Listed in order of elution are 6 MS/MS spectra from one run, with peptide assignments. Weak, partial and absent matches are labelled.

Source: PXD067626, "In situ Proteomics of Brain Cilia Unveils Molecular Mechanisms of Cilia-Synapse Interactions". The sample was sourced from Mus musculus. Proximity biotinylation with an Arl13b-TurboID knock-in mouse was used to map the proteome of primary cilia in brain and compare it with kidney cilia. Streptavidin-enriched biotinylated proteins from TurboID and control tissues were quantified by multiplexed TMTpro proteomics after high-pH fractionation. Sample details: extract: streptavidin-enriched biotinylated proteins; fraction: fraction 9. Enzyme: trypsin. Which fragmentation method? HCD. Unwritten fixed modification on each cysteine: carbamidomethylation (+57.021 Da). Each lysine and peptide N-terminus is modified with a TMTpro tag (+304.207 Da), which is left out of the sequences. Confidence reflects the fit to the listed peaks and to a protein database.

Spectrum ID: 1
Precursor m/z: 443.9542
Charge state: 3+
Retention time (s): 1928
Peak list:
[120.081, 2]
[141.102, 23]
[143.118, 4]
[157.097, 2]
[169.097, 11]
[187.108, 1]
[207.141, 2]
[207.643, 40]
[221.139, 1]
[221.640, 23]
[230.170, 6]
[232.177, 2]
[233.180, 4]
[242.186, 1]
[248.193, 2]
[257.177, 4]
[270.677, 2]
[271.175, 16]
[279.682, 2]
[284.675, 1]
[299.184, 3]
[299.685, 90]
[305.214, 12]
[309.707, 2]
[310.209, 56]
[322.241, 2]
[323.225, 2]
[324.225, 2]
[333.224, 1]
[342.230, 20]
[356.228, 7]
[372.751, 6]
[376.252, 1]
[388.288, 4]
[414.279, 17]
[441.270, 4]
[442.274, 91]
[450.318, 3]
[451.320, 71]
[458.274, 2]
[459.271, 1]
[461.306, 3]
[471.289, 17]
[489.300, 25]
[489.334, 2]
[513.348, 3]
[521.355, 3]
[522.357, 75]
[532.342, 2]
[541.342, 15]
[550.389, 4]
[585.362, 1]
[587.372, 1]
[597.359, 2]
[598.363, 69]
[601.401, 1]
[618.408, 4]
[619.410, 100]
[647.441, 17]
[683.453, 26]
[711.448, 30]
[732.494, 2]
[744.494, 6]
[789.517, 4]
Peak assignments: int PA-28 (141.102), int VG (157.097), int PA (169.097), b1(2+) (221.640), b2(2+) (271.175), b3(2+) (299.685), intact tag (305.214), y3(2+) (310.209), b4(2+) (356.228), a1 (414.279), b1 (442.274), y1 (451.320), a2 (513.348), y2 (522.357), b2 (541.342), b3 (598.363), y3-18 (601.401), y3 (619.410), a4 (683.453), b4 (711.448), y4 (732.494), y5 (789.517)
Call: HVGLPAK (secure)
Chemical formula: C49[13C]14H106N12[15N]4O14; Bond coverage: 6 of 6

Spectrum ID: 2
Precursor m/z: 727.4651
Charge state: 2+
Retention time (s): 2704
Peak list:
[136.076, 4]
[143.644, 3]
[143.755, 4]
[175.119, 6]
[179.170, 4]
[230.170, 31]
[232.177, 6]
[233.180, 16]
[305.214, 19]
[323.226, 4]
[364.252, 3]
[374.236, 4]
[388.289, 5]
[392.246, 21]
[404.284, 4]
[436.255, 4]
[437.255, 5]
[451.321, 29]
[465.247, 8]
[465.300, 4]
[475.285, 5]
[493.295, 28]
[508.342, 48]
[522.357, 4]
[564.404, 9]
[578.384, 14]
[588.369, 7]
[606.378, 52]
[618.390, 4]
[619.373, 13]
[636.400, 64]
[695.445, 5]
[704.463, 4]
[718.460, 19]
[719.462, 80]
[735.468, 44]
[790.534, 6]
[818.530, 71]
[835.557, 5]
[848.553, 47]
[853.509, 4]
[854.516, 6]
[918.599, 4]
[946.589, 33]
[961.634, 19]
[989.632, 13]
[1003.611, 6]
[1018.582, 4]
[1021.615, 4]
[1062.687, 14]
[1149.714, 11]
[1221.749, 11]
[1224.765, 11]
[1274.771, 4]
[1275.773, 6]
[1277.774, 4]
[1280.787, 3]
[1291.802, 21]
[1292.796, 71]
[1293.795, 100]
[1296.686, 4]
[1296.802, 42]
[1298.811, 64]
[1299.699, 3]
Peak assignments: intact tag (305.214), a1 (364.252), b1 (392.246), y1 (451.321), a2 (465.300), b2-18 (475.285), b2 (493.295), y2 (508.342), a3 (578.384), b3-18 (588.369), b3 (606.378), y3-18 (618.390), y3-17 (619.373), y3 (636.400), precursor-18(2+) (718.460), b4 (719.462), y4 (735.468), a5 (790.534), b5 (818.530), y5 (848.553), a6 (918.599), b6 (946.589), y6 (961.634), b7 (1003.611), y7 (1062.687)
Call: STILVQGK (secure)
Chemical formula: C53[13C]14H118N12[15N]4O18; Bond coverage: 7 of 7; Species: Mus musculus

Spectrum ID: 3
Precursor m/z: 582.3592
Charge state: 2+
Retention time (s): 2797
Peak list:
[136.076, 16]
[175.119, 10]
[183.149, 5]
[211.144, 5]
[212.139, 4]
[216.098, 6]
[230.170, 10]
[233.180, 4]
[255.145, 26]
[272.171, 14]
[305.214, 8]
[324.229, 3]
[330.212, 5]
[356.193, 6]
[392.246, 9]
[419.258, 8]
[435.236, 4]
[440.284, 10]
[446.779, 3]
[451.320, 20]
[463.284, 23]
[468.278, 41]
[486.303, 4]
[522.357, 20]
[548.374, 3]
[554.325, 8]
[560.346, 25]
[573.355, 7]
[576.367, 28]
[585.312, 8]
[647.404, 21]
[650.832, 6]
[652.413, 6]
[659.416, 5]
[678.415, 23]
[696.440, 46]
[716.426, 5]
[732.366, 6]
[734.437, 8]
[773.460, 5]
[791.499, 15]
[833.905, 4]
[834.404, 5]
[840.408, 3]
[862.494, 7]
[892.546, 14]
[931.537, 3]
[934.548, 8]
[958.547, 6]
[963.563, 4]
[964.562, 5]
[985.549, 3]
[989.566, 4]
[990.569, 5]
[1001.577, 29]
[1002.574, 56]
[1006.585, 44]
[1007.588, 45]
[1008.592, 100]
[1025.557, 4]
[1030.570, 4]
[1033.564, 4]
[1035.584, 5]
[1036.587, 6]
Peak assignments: imm(Y) (136.076), y1 (175.119), y2-17 (255.145), y2 (272.171), intact tag (305.214), int PII (324.229), y3-17 (356.193), a1 (440.284), b1 (468.278), y4 (486.303), precursor-18(2+) (573.355), b3 (678.415), y6 (696.440), b4 (791.499), b5 (892.546)
Call: YPIITPR (probable)
Chemical formula: C49[13C]7H91N11[15N]2O13; Bond coverage: 5 of 6

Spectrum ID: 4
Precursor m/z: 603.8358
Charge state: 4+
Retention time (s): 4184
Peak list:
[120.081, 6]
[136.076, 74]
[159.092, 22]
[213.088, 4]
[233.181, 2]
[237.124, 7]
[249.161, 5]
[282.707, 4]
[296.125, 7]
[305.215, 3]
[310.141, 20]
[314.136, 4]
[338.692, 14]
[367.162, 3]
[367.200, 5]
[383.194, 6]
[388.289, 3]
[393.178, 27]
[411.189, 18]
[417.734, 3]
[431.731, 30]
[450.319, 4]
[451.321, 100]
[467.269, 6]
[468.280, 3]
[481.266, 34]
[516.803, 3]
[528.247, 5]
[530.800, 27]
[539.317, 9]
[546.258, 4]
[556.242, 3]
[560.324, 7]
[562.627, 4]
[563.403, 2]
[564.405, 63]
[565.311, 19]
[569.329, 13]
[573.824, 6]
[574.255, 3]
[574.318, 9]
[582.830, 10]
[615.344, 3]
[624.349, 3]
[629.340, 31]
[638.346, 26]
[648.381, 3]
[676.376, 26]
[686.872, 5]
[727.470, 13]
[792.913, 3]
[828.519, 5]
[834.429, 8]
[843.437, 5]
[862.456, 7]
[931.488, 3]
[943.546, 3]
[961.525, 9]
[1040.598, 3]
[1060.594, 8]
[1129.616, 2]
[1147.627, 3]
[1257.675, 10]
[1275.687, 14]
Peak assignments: imm(Y) (136.076), imm(W) (159.092), int PD (213.088), y2(2+) (282.707), int PDT-18 (296.125), intact tag (305.215), int PPD (310.141), int PDT (314.136), b3(2+) (338.692), int PPDT (411.189), b4(2+) (431.731), y1 (451.321), b1 (468.280), b5(2+) (481.266), b6(2+) (530.800), b2 (539.317), y7-18(2+) (560.324), y2 (564.405), b7-18(2+) (565.311), y7(2+) (569.329), int PPDTY (574.255), b7(2+) (574.318), y8-18(2+) (624.349), b8-18(2+) (629.340), b8(2+) (638.346), a3 (648.381), b3 (676.376), b9(2+) (686.872), y3 (727.470), b11(2+) (792.913), y4 (828.519), b12-18(2+) (834.429), b12(2+) (843.437), b4 (862.456), y5 (943.546), b5 (961.525), y6 (1040.598), b6 (1060.594), b7-18 (1129.616), b7 (1147.627), b8-18 (1257.675), b8 (1275.687)
Call: YAHWVVSQPPDTYLK (secure)
Chemical formula: C102[13C]14H172N22[15N]4O29; Bond coverage: 14 of 14; Species: Mus musculus

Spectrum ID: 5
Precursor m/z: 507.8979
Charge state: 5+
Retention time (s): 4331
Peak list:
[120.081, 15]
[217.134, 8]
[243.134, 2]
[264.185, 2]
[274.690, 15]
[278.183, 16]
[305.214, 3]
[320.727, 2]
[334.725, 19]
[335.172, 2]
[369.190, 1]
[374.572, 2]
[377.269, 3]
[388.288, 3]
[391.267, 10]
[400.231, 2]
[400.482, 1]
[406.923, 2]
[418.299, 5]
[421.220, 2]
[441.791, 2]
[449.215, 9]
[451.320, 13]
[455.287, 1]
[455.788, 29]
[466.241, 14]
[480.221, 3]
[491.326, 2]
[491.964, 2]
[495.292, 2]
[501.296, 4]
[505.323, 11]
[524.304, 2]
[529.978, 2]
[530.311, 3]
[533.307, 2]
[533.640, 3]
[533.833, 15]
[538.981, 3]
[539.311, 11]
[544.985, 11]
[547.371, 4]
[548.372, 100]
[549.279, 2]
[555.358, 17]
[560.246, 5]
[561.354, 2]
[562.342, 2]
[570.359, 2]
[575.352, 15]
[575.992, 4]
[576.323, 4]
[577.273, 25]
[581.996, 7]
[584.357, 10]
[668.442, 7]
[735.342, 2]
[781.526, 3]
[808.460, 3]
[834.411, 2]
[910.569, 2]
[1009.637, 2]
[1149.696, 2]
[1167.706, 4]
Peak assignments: imm(F) (120.081), int IE (243.134), y2(2+) (274.690), b2(2+) (278.183), intact tag (305.214), b3(2+) (334.725), int PPT(-h2o)G (335.172), b4(2+) (391.267), b1 (418.299), int PPT(-h2o)GN (449.215), y1 (451.320), int IIEV (455.287), b5(2+) (455.788), int PT(-h2o)GNQ (480.221), b6(2+) (505.323), b7(2+) (533.833), y2 (548.372), b2 (555.358), b8-18(2+) (575.352), int PPT(-h2o)GNQ (577.273), b8(2+) (584.357), b3 (668.442), b4 (781.526), b13(2+) (808.460), b5 (910.569), b6 (1009.637), b8-18 (1149.696), b8 (1167.706)
Call: LHIIEVGTPPT(-h2o)GNQPFPK (favoured); alternatively LHIIEVGT(-h2o)PPTGNQPFPK (outside chance)
Positional isomers that this scan does not fully resolve.

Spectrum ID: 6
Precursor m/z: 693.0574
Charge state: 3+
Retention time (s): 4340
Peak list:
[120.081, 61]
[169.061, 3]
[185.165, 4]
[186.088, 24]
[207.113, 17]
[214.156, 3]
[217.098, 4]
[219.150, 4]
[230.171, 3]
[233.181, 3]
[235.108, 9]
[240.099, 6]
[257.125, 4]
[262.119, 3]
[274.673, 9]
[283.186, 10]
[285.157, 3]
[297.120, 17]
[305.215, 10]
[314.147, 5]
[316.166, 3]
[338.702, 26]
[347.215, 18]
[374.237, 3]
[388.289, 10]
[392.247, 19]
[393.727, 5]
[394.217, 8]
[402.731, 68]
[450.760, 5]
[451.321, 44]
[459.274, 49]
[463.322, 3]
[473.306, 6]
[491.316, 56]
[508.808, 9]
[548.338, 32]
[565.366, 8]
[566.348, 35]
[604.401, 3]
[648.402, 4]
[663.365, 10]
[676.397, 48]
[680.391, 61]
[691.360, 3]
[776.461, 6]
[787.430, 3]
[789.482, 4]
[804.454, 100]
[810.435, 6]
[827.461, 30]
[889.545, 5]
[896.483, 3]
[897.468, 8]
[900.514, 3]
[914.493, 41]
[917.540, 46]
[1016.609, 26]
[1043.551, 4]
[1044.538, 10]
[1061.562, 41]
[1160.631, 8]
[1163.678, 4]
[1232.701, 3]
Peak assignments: imm(F) (120.081), int GQ (186.088), int FS-28 (207.113), int FS-18 (217.098), int FS (235.108), int QQ (257.125), int FN (262.119), y2-18(2+) (274.673), int VGQ (285.157), intact tag (305.215), int GQQ (314.147), b1 (392.247), y1 (451.321), a2 (463.322), b2-18 (473.306), b2 (491.316), b3 (548.338), y2 (566.348), a4 (648.402), y3-17 (663.365), b4 (676.397), y3 (680.391), a5 (776.461), b5-17 (787.430), b5 (804.454), y4-17 (810.435), y4 (827.461), a6 (889.545), y5-18 (896.483), y5-17 (897.468), b6-17 (900.514), y5 (914.493), b6 (917.540), b7 (1016.609), y6-18 (1043.551), y6-17 (1044.538), y6 (1061.562), y7 (1160.631), b8 (1163.678), b9-18 (1232.701)
Call: SVGQQLVFSFNDK (secure)
Chemical formula: C82[13C]14H151N19[15N]4O27; Bond coverage: 12 of 12; Species: Mus musculus